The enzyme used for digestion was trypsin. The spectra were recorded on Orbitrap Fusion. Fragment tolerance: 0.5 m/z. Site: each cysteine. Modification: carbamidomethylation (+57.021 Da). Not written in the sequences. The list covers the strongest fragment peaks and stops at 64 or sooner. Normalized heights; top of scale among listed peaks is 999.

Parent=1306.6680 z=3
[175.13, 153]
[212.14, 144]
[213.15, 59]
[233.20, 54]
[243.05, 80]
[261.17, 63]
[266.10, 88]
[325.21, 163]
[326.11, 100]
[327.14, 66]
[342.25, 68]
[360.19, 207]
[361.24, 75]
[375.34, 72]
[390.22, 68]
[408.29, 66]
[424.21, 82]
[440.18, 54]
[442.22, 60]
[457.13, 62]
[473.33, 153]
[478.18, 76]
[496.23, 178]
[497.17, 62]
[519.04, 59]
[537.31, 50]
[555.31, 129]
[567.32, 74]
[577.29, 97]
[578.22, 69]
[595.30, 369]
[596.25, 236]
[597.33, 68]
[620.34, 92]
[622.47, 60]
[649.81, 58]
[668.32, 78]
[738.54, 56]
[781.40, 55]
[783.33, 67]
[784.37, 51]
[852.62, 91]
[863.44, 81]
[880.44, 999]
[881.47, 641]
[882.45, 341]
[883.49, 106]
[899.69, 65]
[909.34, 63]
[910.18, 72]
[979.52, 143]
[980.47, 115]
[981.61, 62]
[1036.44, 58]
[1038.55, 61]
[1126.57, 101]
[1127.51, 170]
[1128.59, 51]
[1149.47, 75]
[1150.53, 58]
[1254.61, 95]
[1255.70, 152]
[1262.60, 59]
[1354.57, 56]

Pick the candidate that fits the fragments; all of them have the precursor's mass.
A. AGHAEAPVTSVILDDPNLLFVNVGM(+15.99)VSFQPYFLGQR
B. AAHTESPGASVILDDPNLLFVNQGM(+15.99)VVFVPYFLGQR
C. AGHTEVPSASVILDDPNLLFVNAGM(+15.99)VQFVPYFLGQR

C: AGHTEVPSASVILDDPNLLFVNAGM(+15.99)VQFVPYFLGQR. Matched fragment ions of the b and y series: 12 for A, 11 for B and 20 for C.

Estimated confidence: very high, 99%
Assignments:
y1 175.13
b3 266.10
y3-H2O 342.25
y3 360.19
b8²⁺ 390.22
y4 473.33
b5-H2O 478.18
b5 496.23
b5+i 497.17
a6 567.32
b6-H2O 577.29
b6 595.30
y5 620.34
y6 783.33
b17²⁺ 852.62
y7-NH3 863.44
y7 880.44
y7+i 881.47
y8 979.52
b11 1036.44
y9 1126.57
b12 1149.47
b12+i 1150.53
y10 1254.61